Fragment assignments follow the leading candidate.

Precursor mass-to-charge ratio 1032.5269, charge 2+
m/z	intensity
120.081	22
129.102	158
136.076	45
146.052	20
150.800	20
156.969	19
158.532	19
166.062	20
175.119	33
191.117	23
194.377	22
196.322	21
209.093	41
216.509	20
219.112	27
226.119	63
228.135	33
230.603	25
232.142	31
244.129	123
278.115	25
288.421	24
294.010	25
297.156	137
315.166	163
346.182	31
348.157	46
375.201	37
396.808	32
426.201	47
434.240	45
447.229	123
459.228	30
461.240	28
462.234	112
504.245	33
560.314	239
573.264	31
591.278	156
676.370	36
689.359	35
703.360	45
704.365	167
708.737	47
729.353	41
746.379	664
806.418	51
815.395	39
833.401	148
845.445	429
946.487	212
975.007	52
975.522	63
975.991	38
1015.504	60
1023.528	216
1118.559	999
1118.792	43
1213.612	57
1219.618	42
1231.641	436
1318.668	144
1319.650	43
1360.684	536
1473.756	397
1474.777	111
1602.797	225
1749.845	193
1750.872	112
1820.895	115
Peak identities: 1118.559 = y10, 746.379 = y7, 1360.684 = y12, 1231.641 = y11, 845.445 = y8, 1473.756 = y13, 560.314 = y5, 1602.797 = y14, 1023.528 = precursor-H2O²⁺, 946.487 = b8, 704.365 = b6, 315.166 = b3, 591.278 = b5, 833.401 = b7, 1318.668 = b11, 297.156 = b3-H2O, 244.129 = b2, 447.229 = y4, 1820.895 = y16, 462.234 = b4, 226.119 = b2-H2O, 1015.504 = b9-H2O, 975.007 = y17²⁺, 348.157 = internal AFE, 434.240 = a4, 729.353 = y7-NH3, 815.395 = b7-H2O, 676.370 = a6, 689.359 = y6, 175.119 = y1, 346.182 = y3, 232.142 = y2, 573.264 = b5-H2O, 461.240 = internal AFEL, 219.112 = internal AF, 191.117 = internal AF-CO, 120.081 = immonium F
Rank 1: DKAFELELSWVGELTNGR
Confidence: high
Molecular formula: C92H142N24O30
Share of listed intensity explained: 80%
Protein match: Proteasome subunit alpha type-3 (PSMA3, P25788)
Order not shown by the fragments: S9-W10

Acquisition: The sample derives from Homo sapiens. The sample was digested using trypsin. Precursor fragmentation: HCD.